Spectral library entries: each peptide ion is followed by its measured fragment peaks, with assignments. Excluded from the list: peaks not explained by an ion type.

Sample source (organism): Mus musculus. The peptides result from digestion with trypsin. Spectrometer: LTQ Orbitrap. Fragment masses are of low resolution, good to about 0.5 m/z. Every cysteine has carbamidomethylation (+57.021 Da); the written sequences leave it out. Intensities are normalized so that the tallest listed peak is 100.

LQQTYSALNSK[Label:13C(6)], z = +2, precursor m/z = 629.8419
peak 242.1 / 9 [b2]
peak 354.0 / 8 [y3]
peak 370.2 / 4 [b3]
peak 467.2 / 6 [y4]
peak 520.3 / 3 [y5-H2O]
peak 538.4 / 7 [y5]
peak 539.3 / 3 [y5 iso1]
peak 616.2 / 10 [b5-H2O]
peak 620.7 / 100 [parent-H2O 2+]
peak 788.3 / 20 [y7]
peak 889.4 / 17 [y8]
peak 905.5 / 3 [b8]
peak 999.5 / 5 [y9-H2O]
peak 1000.5 / 6 [y9-NH3]
peak 1017.6 / 44 [y9]
peak 1019.6 / 3 [b9]
Chance of being right: 99%

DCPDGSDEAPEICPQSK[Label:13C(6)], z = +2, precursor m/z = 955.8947
peak 465.3 / 11 [y4]
peak 607.3 / 6 [y5-H2O]
peak 625.4 / 26 [y5]
peak 632.3 / 3 [b6]
peak 738.4 / 6 [y6]
peak 809.4 / 10 [y15-H2O 2+]
peak 818.4 / 100 [y15 2+]
peak 858.2 / 5 [b8-H2O]
peak 876.3 / 6 [b8]
peak 898.5 / 6 [y16 2+]
peak 929.2 / 22 [b9-H2O]
peak 964.4 / 12 [y8]
peak 1035.6 / 17 [y9]
peak 1164.7 / 6 [y10]
peak 1173.4 / 4 [b11]
peak 1268.5 / 7 [b12-H2O]
peak 1279.5 / 6 [y11]
peak 1286.5 / 28 [b12]
peak 1287.6 / 2 [b12 iso1]
peak 1366.7 / 4 [y12]
peak 1423.6 / 8 [y13]
peak 1428.4 / 5 [b13-H2O]
peak 1446.5 / 14 [b13]
peak 1635.8 / 4 [y15]
Chance of being right: 99%

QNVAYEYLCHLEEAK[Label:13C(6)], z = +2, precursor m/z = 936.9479
peak 324.2 / 4 [b3-H2O]
peak 325.2 / 6 [b3-NH3]
peak 335.3 / 4 [y3-H2O]
peak 395.2 / 4 [b4-H2O]
peak 396.2 / 5 [b4-NH3]
peak 482.3 / 8 [y4]
peak 559.0 / 10 [b5-NH3]
peak 595.2 / 4 [y5]
peak 687.3 / 4 [b6-H2O]
peak 688.2 / 15 [b6-NH3]
peak 689.1 / 3 [b6-NH3 iso1]
peak 730.7 / 9 [y11 2+]
peak 732.4 / 12 [y6]
peak 733.5 / 4 [y6 iso1]
peak 766.4 / 3 [y12 2+]
peak 816.4 / 20 [y13 2+ or b13-H2O 2+]
peak 892.4 / 25 [y7]
peak 893.5 / 16 [y7 iso1]
peak 928.4 / 100 [parent-H2O 2+]
peak 964.3 / 8 [b8-NH3]
peak 1005.5 / 15 [y8]
peak 1006.6 / 3 [y8 iso1]
peak 1141.3 / 3 [b9]
peak 1168.2 / 17 [y9]
peak 1297.5 / 27 [y10]
peak 1298.6 / 15 [y10 iso1]
peak 1374.7 / 12 [b11-NH3]
peak 1460.6 / 10 [y11]
peak 1461.6 / 6 [y11 iso1]
peak 1503.4 / 13 [b12-NH3]
peak 1504.6 / 8 [b12-NH3 iso1]
peak 1632.6 / 13 [b13-NH3]
peak 1633.6 / 15 [b13-NH3 iso1]
peak 1703.7 / 6 [b14-NH3]
peak 1704.5 / 3 [b14-NH3 iso1]
Chance of being right: 99%

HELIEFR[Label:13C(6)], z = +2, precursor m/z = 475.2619
peak 181.2 / 3 [y1]
peak 239.2 / 4 [a2]
peak 249.2 / 24 [b2-H2O]
peak 267.1 / 38 [b2]
peak 328.2 / 100 [y2]
peak 362.2 / 16 [b3-H2O]
peak 363.2 / 3 [b3-H2O iso1]
peak 457.4 / 30 [y3]
peak 458.3 / 4 [y3 iso1]
peak 466.2 / 26 [parent-H2O 2+]
peak 493.4 / 7 [b4]
peak 570.3 / 23 [y4]
peak 571.5 / 3 [y4 iso1]
peak 604.4 / 3 [b5-H2O]
peak 605.5 / 2 [b5-H2O iso1]
peak 622.4 / 59 [b5]
peak 623.4 / 12 [b5 iso1]
peak 683.4 / 96 [y5]
peak 684.5 / 17 [y5 iso1]
peak 769.3 / 4 [b6]
peak 770.3 / 1 [b6 iso1]
peak 794.5 / 3 [y6-H2O]
peak 812.4 / 45 [y6]
peak 813.5 / 10 [y6 iso1]
Chance of being right: 99%